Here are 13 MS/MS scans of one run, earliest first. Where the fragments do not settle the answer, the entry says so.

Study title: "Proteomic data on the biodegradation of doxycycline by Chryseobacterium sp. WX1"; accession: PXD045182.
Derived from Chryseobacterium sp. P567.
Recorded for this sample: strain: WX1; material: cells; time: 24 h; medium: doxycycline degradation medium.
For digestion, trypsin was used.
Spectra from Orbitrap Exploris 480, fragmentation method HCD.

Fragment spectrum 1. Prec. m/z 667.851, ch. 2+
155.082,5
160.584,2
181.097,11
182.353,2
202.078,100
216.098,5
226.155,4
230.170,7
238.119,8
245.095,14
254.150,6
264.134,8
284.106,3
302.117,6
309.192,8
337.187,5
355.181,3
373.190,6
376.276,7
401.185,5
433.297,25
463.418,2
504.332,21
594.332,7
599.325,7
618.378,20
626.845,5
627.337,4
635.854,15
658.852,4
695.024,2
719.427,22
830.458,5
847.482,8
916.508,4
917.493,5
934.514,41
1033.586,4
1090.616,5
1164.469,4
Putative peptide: M[Oxidation]PGVSQTNAGK[TMT6plex], probability 0.99
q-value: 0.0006
Stretches of unproven order: none
Peak assignments: 155.082 internal PG, 181.097 b_2-CH4SO, 216.098 internal SQ, 230.170 tag ion, 238.119 b_3-CH4SO, 245.095 b_2, 254.150 internal PGV, 284.106 b_3-H2O, 302.117 b_3, 337.187 b_4-CH4SO, 373.190 a_4, 376.276 y_1, 401.185 b_4, 433.297 y_2, 504.332 y_3, 594.332 y_10++, 618.378 y_4, 635.854 precursor-CH4SO++, 719.427 y_5, 830.458 y_6-NH3, 847.482 y_6, 916.508 y_7-H2O, 917.493 y_7-NH3, 934.514 y_7, 1033.586 y_8

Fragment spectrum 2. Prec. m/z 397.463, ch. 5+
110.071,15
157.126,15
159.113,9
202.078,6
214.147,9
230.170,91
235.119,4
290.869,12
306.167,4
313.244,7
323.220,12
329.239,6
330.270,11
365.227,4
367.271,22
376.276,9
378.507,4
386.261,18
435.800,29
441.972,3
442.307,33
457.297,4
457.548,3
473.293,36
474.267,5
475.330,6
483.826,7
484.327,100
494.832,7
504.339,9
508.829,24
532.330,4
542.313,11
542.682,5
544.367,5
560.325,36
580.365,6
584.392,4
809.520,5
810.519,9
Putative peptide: K[TMT6plex]DSVK[TMT6plex]PHK[TMT6plex]K[TMT6plex], probability 0.98
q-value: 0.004
Stretches of unproven order: none
Peak assignments: 110.071 H immonium, 230.170 tag ion, 235.119 internal PH, 290.869 y_3+++, 323.220 y_4+++, 330.270 a_1, 367.271 y_2++, 376.276 y_1, 435.800 y_3++, 442.307 y_5+++, 473.293 b_2, 475.330 y_6+++, 484.327 y_4++, 504.339 y_7+++, 508.829 b_5++, 532.330 a_3, 542.313 b_3-H2O, 542.682 y_8+++, 544.367 internal SVK[TMT6plex], 560.325 b_3

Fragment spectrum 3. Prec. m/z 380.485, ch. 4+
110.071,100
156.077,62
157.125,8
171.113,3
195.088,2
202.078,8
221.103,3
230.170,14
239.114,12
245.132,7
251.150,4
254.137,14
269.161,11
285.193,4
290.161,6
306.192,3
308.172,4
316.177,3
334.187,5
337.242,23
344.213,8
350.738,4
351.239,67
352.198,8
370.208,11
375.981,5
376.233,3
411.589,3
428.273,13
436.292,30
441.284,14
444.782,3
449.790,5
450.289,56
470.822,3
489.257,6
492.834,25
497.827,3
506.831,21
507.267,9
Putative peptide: [TMT6plex]-NK[TMT6plex]PTIHTLH, probability 0.99
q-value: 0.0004
Stretches of unproven order: P3-T4
Peak assignments: 110.071 H immonium, 156.077 y_1, 221.103 internal HT-H2O, 230.170 tag ion, 239.114 internal HT, 245.132 y_4-H2O++, 251.150 y_2-H2O, 254.137 y_4++, 269.161 y_2, 344.213 b_1, 351.239 b_2++, 352.198 y_3-H2O, 370.208 y_3, 375.981 precursor-H2O++++, 376.233 precursor-H2O++++ iso1, 441.284 b_4-H2O++, 450.289 b_4++, 489.257 y_4-H2O, 497.827 b_5-H2O++, 506.831 b_5++, 507.267 y_4

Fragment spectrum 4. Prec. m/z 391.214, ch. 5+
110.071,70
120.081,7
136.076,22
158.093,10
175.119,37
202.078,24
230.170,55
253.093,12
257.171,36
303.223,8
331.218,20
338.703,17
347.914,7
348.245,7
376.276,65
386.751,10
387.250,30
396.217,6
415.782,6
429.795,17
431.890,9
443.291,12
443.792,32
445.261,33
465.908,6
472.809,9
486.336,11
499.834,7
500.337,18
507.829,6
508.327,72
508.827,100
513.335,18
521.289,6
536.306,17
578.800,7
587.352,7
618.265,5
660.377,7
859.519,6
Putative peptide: [TMT6plex]-TNLTHDHLDYHK[TMT6plex], probability 0.99
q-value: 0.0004
Stretches of unproven order: L3-T4, H7-L8
Peak assignments: 110.071 H immonium, 136.076 Y immonium, 230.170 tag ion, 257.171 y_2++, 303.223 a_1, 331.218 b_1, 338.703 y_3++, 376.276 y_1, 396.217 y_4++, 431.890 y_8+++, 445.261 b_2, 513.335 y_2, 521.289 y_6++, 578.800 y_7++

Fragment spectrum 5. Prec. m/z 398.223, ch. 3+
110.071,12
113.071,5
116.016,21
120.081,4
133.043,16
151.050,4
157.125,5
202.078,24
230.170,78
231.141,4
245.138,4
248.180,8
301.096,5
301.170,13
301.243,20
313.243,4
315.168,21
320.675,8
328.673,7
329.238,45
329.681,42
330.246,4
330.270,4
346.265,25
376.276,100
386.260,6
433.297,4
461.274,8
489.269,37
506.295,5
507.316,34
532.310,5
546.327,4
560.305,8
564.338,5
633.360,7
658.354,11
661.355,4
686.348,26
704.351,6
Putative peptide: [TMT6plex]-VC[Carbamidomethyl]AS[Dehydrated]GMK[TMT6plex], probability 0.90
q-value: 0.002
Stretches of unproven order: none
Peak assignments: 133.043 C(cam) immonium, 230.170 tag ion, 301.096 internal C[Carbamidomethyl]AS[Dehydrated], 301.243 a_1, 329.238 b_1, 376.276 y_1, 461.274 a_2, 489.269 b_2, 507.316 y_2, 532.310 a_3, 546.327 y_3-H2O, 560.305 b_3, 564.338 y_3, 633.360 y_4, 658.354 a_5, 686.348 b_5

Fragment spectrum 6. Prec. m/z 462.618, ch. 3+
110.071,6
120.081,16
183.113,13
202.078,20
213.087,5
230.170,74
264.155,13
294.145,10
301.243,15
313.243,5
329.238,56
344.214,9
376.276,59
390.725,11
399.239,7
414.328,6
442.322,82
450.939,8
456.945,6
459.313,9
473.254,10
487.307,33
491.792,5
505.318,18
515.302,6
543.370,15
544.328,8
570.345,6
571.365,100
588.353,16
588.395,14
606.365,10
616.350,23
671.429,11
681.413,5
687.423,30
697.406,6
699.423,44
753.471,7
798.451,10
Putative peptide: unknown

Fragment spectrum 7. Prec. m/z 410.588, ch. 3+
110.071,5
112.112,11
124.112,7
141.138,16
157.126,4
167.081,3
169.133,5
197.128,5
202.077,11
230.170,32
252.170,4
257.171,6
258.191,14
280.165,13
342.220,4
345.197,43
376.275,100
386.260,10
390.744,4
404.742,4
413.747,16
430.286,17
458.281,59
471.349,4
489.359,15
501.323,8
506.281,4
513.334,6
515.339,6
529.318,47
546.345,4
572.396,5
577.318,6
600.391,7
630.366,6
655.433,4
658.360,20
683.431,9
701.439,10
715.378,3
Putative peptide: [TMT6plex]-DLAET[Dehydrated]LK[TMT6plex], probability 0.90
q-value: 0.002
Stretches of unproven order: none
Peak assignments: 169.133 internal T[Dehydrated]L-CO, 197.128 internal T[Dehydrated]L, 230.170 tag ion, 342.220 y_4-H2O++, 345.197 b_1, 376.275 y_1, 430.286 a_2, 458.281 b_2, 471.349 y_2-H2O, 489.359 y_2, 501.323 a_3, 529.318 b_3, 572.396 y_3, 630.366 a_4, 658.360 b_4, 683.431 y_4-H2O, 701.439 y_4

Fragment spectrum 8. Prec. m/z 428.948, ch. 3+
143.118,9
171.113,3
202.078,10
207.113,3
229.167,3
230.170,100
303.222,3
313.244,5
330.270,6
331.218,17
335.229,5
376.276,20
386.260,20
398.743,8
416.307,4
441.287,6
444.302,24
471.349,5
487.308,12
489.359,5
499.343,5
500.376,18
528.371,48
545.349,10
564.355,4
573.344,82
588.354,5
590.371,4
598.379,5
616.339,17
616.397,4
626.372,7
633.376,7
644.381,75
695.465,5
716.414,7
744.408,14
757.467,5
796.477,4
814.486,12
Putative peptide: unknown

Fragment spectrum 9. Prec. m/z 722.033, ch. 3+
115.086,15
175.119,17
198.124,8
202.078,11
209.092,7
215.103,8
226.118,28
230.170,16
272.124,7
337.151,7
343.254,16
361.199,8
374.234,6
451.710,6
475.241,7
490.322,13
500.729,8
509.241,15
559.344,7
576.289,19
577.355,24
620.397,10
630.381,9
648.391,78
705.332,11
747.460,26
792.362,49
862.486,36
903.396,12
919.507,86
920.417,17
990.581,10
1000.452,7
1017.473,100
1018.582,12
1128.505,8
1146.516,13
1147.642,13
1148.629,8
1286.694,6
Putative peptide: [TMT6plex]-LFSAVDGVEPQSETNWR, probability 0.99
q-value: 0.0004
Stretches of unproven order: none
Peak assignments: 175.119 y_1, 198.124 internal PQ-CO, 215.103 internal VD, 226.118 internal PQ, 230.170 tag ion, 272.124 internal VDG, 343.254 b_1, 361.199 y_2, 451.710 y_7-H2O++, 475.241 y_3, 490.322 b_2, 500.729 y_8-NH3++, 509.241 y_8++, 559.344 b_3-H2O, 576.289 y_4, 577.355 b_3, 620.397 a_4, 630.381 b_4-H2O, 648.391 b_4, 705.332 y_5, 747.460 b_5, 792.362 y_6, 862.486 b_6, 903.396 y_7-NH3, 919.507 b_7, 920.417 y_7, 990.581 a_8, 1000.452 y_8-NH3, 1017.473 y_8, 1018.582 b_8, 1128.505 y_9-H2O, 1146.516 y_9

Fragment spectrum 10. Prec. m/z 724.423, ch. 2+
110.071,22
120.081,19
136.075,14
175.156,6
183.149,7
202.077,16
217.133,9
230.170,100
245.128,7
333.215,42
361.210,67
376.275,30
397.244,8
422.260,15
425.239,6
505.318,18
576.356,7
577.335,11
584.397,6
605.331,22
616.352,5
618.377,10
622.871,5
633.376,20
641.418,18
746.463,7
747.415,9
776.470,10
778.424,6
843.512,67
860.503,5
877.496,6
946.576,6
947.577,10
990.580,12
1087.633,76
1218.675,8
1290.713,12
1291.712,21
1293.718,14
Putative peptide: [TMT6plex]-MPFPLQEK[TMT6plex], probability 0.99
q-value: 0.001
Stretches of unproven order: none
Peak assignments: 120.081 F immonium, 217.133 internal PF-CO, 230.170 tag ion, 245.128 internal PF, 333.215 a_1, 361.210 b_1, 376.275 y_1, 422.260 y_5++, 505.318 y_2, 577.335 a_3, 605.331 b_3, 616.352 y_3-NH3, 633.376 y_3, 746.463 y_4, 843.512 y_5, 990.580 y_6, 1087.633 y_7

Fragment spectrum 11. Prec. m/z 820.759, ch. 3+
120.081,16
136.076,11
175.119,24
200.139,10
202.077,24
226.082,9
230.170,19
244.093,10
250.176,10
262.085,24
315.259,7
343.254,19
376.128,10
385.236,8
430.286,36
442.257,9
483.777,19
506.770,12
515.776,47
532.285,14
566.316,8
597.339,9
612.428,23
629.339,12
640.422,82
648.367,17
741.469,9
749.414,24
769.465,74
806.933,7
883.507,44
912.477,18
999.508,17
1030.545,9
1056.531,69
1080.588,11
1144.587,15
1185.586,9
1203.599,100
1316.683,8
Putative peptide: [TMT6plex]-ISPIENMNIFGSYTSTTSLR, probability 0.90
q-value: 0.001
Stretches of unproven order: P3-I4, M7-L19
Peak assignments: 120.081 F immonium, 136.076 Y immonium, 175.119 y_1, 230.170 tag ion, 315.259 a_1, 343.254 b_1, 430.286 b_2, 612.428 a_4, 640.422 b_4, 741.469 a_5, 769.465 b_5, 883.507 b_6

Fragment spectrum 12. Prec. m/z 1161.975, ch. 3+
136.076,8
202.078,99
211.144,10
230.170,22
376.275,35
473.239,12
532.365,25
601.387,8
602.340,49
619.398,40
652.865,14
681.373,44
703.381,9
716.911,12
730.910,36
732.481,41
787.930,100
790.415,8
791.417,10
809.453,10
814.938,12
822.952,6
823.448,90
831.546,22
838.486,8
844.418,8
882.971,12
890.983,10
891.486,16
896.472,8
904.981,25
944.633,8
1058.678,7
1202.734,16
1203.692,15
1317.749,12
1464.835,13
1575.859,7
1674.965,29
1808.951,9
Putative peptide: [TMT6plex]-K[TMT6plex]NSGATADTGVNAYPLFDGSNLVLSGVK[TMT6plex] via the M+1 peak, probability 0.99
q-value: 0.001
Stretches of unproven order: K1-D8, P15-L16, G19-S20, G26-V27
Peak assignments: 136.076 Y immonium, 211.144 internal PL, 230.170 tag ion, 376.275 y_1, 473.239 internal PLFD, 532.365 y_3, 601.387 y_4-H2O, 602.340 b_8++, 619.398 y_4, 652.865 b_9++, 681.373 b_10++, 730.910 b_11++, 732.481 y_5, 787.930 b_12++, 814.938 b_13-NH3++, 823.448 b_13++, 831.546 y_6, 896.472 b_14-NH3++, 904.981 b_14++, 944.633 y_7, 1058.678 y_8, 1202.734 y_10, 1317.749 y_11, 1464.835 y_12, 1674.965 y_14, 1808.951 b_14

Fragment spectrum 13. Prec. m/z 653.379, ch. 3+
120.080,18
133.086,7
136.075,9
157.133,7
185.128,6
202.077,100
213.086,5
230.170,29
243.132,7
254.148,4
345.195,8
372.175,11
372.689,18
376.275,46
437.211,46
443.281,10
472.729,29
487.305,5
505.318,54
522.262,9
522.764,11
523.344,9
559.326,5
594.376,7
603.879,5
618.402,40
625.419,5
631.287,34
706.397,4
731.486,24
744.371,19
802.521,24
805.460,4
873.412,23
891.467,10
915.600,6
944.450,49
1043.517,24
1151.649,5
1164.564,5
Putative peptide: [TMT6plex]-N[Deamidated]GNDLEAVIAILEK[TMT6plex], probability 0.98
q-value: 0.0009
Stretches of unproven order: G2-D4
Peak assignments: 157.133 internal IA-CO, 185.128 internal IA, 230.170 tag ion, 243.132 internal LE, 345.195 b_1, 376.275 y_1, 487.305 y_2-H2O, 505.318 y_2, 618.402 y_3, 631.287 b_4, 731.486 y_4, 744.371 b_5, 802.521 y_5, 873.412 b_6, 915.600 y_6, 944.450 b_7, 1043.517 b_8